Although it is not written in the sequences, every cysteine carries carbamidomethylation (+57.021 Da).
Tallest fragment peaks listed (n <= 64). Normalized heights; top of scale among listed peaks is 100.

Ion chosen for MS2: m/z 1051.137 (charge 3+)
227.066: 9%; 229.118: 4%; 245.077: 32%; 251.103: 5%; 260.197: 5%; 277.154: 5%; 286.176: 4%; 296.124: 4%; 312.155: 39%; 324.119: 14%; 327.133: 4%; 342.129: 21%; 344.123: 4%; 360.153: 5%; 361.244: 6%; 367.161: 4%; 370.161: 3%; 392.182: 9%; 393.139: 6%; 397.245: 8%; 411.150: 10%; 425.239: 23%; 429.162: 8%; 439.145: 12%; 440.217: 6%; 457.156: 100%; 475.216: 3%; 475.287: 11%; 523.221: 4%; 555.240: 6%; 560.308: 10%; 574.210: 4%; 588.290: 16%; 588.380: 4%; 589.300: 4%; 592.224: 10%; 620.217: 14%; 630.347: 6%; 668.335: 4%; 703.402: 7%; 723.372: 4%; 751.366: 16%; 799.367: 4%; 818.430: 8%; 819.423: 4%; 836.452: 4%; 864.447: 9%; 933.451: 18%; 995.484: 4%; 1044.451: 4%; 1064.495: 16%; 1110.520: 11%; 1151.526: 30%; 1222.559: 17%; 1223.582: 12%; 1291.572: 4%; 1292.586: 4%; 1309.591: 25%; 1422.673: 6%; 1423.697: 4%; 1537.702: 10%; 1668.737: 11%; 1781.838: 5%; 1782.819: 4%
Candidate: [-17.0265]-QTEDYPVDLYYLMDLSASMDDDLNTIK - firm, 99%
Theoretical neutral mass: 3150.3937 Da; Share of listed intensity explained: 77%; Order not shown by the fragments: Q1-E3, P6-L9, D22-L23, I26-K27
Matched peaks:
mz,ion
260.197,y_2+
361.244,y_3+
475.287,y_4+
703.402,y_6+
818.430,y_7+
933.451,y_8+
1064.495,y_9+
1151.526,y_10+
1222.559,y_11+
1309.591,y_12+
1422.673,y_13+
1537.702,y_14+
1668.737,y_15+
1781.838,y_16+
342.129,b_3+
457.156,b_4+
620.217,b_5+
1044.451,b_9+
286.176,y_5-NH3++
1291.572,y_12-H2O+
324.119,b_3-H2O+
439.145,b_4-H2O+
429.162,a_4+
592.224,a_5+
227.066,internal-ED-H2O
229.118,internal-DL
245.077,internal-ED
277.154,internal-LY
312.155,internal-PVD
327.133,internal-YY
392.182,internal-DLY
425.239,internal-PVDL
440.217,internal-LYY
475.216,internal-DYPV
523.221,internal-YLMD
555.240,internal-DLYY
751.366,internal-PVDLYY
1292.586,y_12-H2O+ isotope

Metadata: Sample from Homo sapiens. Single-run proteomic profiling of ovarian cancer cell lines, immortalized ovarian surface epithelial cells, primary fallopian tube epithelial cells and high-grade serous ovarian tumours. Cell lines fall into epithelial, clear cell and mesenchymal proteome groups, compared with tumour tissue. Sample conditions: material: cell line; strain: OVKATE. Digestion: trypsin. These are HCD spectra.